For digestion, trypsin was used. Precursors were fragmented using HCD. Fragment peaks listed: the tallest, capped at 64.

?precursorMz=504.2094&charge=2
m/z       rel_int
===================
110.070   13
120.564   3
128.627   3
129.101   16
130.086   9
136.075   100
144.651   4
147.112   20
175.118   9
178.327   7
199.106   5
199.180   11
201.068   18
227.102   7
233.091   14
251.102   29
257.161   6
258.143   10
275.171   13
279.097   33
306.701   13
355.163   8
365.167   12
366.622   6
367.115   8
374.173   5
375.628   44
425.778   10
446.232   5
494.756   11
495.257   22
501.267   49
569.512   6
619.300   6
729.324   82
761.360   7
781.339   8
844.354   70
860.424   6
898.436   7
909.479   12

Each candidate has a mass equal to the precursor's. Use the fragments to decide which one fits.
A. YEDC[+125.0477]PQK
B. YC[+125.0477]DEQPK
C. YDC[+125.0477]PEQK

Best fit: C
The counts of b and y ions that match are 3 for A, 3 for B and 7 for C.

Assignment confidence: 0.99
Annotation: y1-H2O (129.10); y1-NH3 (130.09); immonium Y (136.08); y1 (147.11); int PE-CO (199.11); int PE (227.10); a2 (251.10); y2-H2O (257.16); y2-NH3 (258.14); y2 (275.17); b2 (279.10); int PEQ (355.16); y5 2+ (365.17); y4 (501.27); y5 (729.32); y6 (844.35)